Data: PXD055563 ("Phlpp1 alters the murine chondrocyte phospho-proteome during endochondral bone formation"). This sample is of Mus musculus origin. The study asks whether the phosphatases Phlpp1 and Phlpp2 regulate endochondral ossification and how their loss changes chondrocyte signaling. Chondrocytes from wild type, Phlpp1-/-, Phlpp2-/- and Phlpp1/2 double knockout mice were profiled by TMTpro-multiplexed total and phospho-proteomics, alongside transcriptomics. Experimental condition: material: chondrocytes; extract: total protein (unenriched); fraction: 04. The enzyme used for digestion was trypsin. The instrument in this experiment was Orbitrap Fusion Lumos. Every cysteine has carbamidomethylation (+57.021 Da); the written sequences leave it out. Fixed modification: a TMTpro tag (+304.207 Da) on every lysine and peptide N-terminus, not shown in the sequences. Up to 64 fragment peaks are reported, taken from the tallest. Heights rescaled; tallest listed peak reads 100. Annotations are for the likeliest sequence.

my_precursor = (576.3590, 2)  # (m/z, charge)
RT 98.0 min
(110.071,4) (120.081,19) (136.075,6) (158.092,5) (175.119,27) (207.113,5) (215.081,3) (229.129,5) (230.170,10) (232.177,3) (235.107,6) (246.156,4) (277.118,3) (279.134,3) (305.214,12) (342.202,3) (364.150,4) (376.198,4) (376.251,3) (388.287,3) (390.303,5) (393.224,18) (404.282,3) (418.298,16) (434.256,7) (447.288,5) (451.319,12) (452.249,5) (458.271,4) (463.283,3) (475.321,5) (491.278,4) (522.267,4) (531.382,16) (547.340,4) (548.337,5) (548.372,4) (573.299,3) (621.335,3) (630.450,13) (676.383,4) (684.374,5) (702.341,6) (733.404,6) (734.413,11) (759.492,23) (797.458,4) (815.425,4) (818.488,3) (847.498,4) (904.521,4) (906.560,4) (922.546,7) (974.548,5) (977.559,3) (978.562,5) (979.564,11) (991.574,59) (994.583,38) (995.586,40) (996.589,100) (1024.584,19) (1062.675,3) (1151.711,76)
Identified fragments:
ion	m/z
y1 +R	175.119
y2 +A	246.156
y3 +F	393.224
y4 +E	522.267
y5 +V	621.335
y6 +L	734.413
b1 +L	418.298
b2 +L	531.382
b3 +V	630.450
b4 +E	759.492
b5 +F	906.560
y1-NH3	158.092
y2-NH3	229.129
y3-NH3	376.198
a1	390.303
prec	1151.711
internal LVE	342.202
Imm-F	120.081
cleaved tag	305.214
Assignment: LLVEFAR (prob. 99%)
PTMs: only the fixed ones
Error: -0.0 ppm
Explained intensity: 38%
Backbone bonds with an ion: 6 of 6
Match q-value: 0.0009
Species: Mus musculus
Order taken from the database: none